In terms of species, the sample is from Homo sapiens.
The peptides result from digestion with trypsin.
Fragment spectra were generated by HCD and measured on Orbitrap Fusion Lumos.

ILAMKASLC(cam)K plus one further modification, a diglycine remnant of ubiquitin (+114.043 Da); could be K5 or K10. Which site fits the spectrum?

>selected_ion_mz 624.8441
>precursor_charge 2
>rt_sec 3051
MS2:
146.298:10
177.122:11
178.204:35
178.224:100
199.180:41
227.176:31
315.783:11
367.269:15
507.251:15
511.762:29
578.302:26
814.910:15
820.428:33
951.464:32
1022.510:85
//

Fits K5, not K10: y4 at 507.251 and y5 at 578.302. Localized to K5: ILAMK(gg)ASLC(cam)K.

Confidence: 0.98
Interpreted peaks: 199.180 (a2); 227.176 (b2); 507.251 (y4); 511.762 (y8(2+)); 578.302 (y5); 820.428 (y6); 951.464 (y7); 1022.510 (y8)